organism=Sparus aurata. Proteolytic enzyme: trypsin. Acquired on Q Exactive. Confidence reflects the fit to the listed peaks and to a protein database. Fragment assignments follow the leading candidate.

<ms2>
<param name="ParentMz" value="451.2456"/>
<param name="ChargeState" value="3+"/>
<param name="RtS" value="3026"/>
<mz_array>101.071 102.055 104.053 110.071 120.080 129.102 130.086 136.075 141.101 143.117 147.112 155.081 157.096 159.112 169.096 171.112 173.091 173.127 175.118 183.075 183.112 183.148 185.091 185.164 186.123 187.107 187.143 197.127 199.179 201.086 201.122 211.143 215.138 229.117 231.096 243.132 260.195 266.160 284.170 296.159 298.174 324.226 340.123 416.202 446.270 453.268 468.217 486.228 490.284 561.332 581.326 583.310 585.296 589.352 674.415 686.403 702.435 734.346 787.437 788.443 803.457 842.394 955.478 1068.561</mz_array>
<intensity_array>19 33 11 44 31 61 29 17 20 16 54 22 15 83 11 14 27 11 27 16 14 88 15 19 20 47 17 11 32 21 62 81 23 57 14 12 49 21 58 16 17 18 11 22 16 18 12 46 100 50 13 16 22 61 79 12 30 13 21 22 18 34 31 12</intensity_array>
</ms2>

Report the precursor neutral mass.
With 1.00728 as the proton mass, (m/z − 1.00728) × 3 = 1350.715 Da.

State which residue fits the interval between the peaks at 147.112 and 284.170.
That is a gap of 137.058, so it matches histidine (H) (residue mass 137.059).

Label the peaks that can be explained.
147.112 = y_1+ | 284.170 = y_2+ | 486.228 = y_4+ | 585.296 = y_5+ | 842.394 = y_7+ | 955.478 = y_8+ | 583.310 = y_10++ | 187.107 = b_2+ | 129.102 = y_1-H2O+ | 130.086 = y_1-NH3+ | 266.160 = y_2-H2O+ | 468.217 = y_4-H2O+ | 169.096 = b_2-H2O+ | 159.112 = a_2+ | 298.174 = internal SPL | 324.226 = internal PLI | 340.123 = internal SDH | 453.268 = internal PLIE | 581.326 = internal PLIEQ | 101.071 = Imm-Q | 102.055 = Imm-E | 110.071 = Imm-H

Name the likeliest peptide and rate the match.
1. VSPLIEQVSDHK (confidence 99%)

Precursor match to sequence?
Since the calculated m/z is 451.2454, the error works out to +0.5 ppm.